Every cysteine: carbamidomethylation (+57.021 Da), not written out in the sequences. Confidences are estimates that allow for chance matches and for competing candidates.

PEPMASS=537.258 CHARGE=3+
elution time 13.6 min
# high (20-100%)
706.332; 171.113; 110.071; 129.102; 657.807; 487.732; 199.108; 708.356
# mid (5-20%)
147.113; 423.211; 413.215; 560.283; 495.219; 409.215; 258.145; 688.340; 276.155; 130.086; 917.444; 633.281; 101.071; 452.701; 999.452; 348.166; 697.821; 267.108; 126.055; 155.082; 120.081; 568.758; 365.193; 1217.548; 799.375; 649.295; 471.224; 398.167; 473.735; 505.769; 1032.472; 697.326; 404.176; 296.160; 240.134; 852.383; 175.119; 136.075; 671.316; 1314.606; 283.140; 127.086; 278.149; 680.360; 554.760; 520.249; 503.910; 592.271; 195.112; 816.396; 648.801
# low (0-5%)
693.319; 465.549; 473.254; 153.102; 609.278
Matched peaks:
y_1 +K: 147.113
y_2 +E: 276.155
y_3 +H: 413.215
y_4 +F: 560.283
y_5 +Q: 688.340
y_6 +Q: 816.396
y_7 +T: 917.444
y_8 +D: 1032.472
y_10 +GQ: 1217.548
y_10²⁺: 609.278
y_11 +P: 1314.606
y_11²⁺: 657.807
y_12²⁺ +P: 706.332
y_12³⁺: 471.224
b_2 +TP: 199.108
b_3 +P: 296.160
b_7: 693.319
y_1-H2O: 129.102
y_1-NH3: 130.086
y_2-H2O: 258.145
y_5-NH3: 671.316
y_6-NH3: 799.375
y_11-H2O²⁺: 648.801
y_11-NH3²⁺: 649.295
y_12-H2O²⁺: 697.326
y_12-NH3²⁺: 697.821
b_3-H2O: 278.149
a_2: 171.113
internal PG-CO: 127.086
internal PG: 155.082
internal PP: 195.112
internal HE: 267.108
internal PGQ: 283.140
internal PGQD: 398.167
internal PPGQD: 495.219
internal PPPGQD: 592.271
immonium Q: 101.071
immonium H: 110.071
immonium F: 120.081
Likeliest peptide: TPPPGQDTQQFHEK
Match confidence: secure, 99%
Other possibilities: none
Modified residues: none
Molecular formula: C70H104N20O24
Intensity explained: 72%
Bonds covered: 11 of 13
Protein: A-kinase anchor protein 13 (AKAP13, Q12802)
Location: 953-966
Precursor neutral mass: 1608.752 Da

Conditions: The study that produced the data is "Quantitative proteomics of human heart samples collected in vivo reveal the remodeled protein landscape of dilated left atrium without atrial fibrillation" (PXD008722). Taxon: Homo sapiens. The sample: material: right atrium biopsy; clinical group: mitral valve regurgitation; fraction: 10. The proteins were cleaved with trypsin. MS instrument: Q Exactive | fragmentation: HCD.